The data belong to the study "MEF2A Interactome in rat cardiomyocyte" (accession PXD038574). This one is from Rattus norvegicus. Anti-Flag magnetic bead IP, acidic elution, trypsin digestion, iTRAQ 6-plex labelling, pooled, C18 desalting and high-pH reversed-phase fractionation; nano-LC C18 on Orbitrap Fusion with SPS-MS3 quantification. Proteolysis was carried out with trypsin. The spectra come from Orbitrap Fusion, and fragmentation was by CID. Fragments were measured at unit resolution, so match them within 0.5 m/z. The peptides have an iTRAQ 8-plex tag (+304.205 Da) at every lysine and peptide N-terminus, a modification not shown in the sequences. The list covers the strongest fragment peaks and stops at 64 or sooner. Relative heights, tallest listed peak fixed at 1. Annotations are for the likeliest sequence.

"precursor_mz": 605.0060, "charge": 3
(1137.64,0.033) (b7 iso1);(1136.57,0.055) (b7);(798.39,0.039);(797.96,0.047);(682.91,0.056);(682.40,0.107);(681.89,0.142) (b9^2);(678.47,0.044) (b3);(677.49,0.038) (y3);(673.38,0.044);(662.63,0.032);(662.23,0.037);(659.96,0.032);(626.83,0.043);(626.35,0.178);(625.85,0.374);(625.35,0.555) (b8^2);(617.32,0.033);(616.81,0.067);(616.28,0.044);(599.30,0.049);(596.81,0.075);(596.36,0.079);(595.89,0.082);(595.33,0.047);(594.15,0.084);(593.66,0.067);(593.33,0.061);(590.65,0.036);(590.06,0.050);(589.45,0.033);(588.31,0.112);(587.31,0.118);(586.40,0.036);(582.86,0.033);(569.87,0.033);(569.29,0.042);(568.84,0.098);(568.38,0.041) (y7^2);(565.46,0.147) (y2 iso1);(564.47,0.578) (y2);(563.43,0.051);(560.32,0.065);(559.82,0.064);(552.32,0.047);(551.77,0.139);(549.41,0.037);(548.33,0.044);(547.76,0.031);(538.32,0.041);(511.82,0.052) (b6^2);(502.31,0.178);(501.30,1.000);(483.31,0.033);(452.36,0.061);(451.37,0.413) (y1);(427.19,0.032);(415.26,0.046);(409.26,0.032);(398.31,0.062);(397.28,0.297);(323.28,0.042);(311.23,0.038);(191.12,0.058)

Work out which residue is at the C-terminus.
K (lysine).

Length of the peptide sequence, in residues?
Peptide length = 10 residues.

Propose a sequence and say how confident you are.
MLEENTNILK 98%

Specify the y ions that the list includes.
y1, y2, y3 and y7.

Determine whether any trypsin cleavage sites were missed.
No, none.